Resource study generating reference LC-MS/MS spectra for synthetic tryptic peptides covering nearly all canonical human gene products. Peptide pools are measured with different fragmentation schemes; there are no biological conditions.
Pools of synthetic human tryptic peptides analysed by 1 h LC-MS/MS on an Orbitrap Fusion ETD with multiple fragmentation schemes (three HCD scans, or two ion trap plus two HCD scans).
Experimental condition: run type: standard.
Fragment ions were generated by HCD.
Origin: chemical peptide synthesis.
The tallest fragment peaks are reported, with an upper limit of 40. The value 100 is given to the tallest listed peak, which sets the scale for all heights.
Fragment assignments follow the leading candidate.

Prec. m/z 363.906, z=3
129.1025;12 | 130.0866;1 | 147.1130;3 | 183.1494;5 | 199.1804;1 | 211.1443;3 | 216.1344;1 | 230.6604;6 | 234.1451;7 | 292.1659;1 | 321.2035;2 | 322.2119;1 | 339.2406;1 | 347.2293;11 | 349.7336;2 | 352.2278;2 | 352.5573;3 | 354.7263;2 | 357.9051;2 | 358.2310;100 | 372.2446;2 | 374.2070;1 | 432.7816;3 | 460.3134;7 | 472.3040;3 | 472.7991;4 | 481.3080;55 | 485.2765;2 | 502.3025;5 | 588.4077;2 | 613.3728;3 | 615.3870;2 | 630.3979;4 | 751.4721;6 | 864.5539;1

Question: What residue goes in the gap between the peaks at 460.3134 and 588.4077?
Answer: The separation is 128.0943, consistent with lysine (K) at residue mass 128.0950.

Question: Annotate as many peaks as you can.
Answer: y1 +K at 147.1130, y2 +S at 234.1451, y3 +I at 347.2293, y4 +I at 460.3134, y4²⁺ at 230.6604, y5 +K at 588.4077, y6 +Y at 751.4721, y7 +I at 864.5539, y7²⁺ at 432.7816, y8²⁺ +P at 481.3080, b3 +KPI at 339.2406, b4 +Y at 502.3025, b5 +K at 630.3979, b6²⁺ +I at 372.2446, b8²⁺ +IS at 472.3040, y1-H2O at 129.1025, y1-NH3 at 130.0866, y2-H2O at 216.1344, y8-NH3²⁺ at 472.7991, b3-NH3 at 322.2119, b4-NH3 at 485.2765, b5-NH3 at 613.3728, p-H2O³⁺ at 357.9051, p-NH3³⁺ at 358.2310, int. PI-CO at 183.1494, int. PI at 211.1443, int. YK at 292.1659, int. PIY at 374.2070, int. PIYKI at 615.3870

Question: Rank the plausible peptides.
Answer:
- KPIYKIISK, 0.99

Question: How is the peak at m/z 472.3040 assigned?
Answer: The signal at m/z 472.3040 corresponds to b8²⁺, namely the first 8 residues (KPIYKIIS), charge 2+.

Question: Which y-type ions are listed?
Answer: y1, y2, y3, y4, y5, y6, y7 and y8.